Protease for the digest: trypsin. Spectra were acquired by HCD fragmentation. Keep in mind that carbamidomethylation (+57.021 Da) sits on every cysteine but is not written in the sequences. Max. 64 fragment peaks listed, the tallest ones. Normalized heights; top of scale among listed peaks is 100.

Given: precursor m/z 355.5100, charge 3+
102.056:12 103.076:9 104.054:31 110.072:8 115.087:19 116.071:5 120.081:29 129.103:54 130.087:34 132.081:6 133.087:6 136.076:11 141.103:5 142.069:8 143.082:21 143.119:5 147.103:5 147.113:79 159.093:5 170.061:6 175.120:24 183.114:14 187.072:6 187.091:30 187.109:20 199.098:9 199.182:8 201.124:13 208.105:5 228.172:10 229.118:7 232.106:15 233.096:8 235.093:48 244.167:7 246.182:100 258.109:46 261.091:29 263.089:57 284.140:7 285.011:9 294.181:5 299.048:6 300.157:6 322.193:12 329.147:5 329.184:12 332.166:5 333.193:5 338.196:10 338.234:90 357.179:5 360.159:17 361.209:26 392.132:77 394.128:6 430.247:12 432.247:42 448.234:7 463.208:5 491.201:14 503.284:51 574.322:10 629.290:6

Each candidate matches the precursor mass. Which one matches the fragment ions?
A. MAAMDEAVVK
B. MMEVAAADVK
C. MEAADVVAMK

B
For the b and y ions, the match counts are 2 for A, 9 for B and 2 for C.

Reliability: 0.99
Matched peaks: y2 = 246.182; y1 = 147.113; b3 = 392.132; b2 = 263.089; y1-H2O = 129.103; y5 = 503.284; a2 = 235.093; int(AAD) = 258.109; y4 = 432.247; y1-NH3 = 130.087; Imm-M = 104.054; int(ME) = 261.091; y3 = 361.209; int(AA) = 143.082; int(AA-CO) = 115.087; int(MEV) = 360.159; b4 = 491.201; int(EV-CO) = 201.124; Imm-E = 102.056; y6 = 574.322; y2-H2O = 228.172; int(ME-CO) = 233.096; int(EV) = 229.118; int(AD) = 187.072; int(EVA) = 300.157; int(AAAD) = 329.147; int(AADV) = 357.179; a4 = 463.208